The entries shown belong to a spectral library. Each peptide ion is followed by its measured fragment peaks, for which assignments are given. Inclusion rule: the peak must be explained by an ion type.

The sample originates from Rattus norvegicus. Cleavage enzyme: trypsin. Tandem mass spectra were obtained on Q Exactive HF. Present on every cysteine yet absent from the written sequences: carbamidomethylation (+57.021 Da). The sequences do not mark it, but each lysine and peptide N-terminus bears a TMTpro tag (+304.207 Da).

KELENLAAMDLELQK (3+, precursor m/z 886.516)
305.215|10[cleaved tag] 451.320|42[y1] 562.352|13[y2-NH3] 579.379|35[y2] 692.463|37[y3] 737.517|7[b1]
821.506|29[y4] 866.560|11[b2] 934.590|19[y5] 979.644|11[b3] 1049.618|22[y6] 1108.687|23[b4]
1180.660|18[y7] 1194.734|7[a5] 1222.729|74[b5] 1251.705|20[y8] 1307.819|25[a6] 1322.736|15[y9]
1335.814|75[b6] 1406.851|100[b7] 1477.888|77[b8] 1608.928|14[b9] 1706.930|9[b10-NH3] 1723.955|100[b10]
1837.039|17[b11] 1966.082|33[b12] 2079.167|5[b13] 2657.540|14[p]
How sure: almost certain, 99%

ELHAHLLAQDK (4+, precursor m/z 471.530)
110.071|62[immonium H] 181.108|5[HA-CO internal] 209.103|4[HA internal] 223.155|3[LH-CO internal] 251.150|3[LH internal] 305.215|15[cleaved tag]
322.188|3[LHA internal] 434.258|9[b1] 451.320|34[y1] 547.341|13[b2] 566.347|35[y2] 656.406|9[a3]
676.395|5[y3-H2O] 677.379|21[y3-NH3] 684.400|36[b3] 694.406|4[y3] 727.444|5[a4] 748.417|4[y4-NH3]
755.437|65[b4] 864.501|78[a5] 892.496|100[b5] 977.585|26[a6] 1005.580|52[b6] 1090.669|10[a7]
1118.664|17[b7] 1189.702|7[b8]
How sure: almost certain, 99%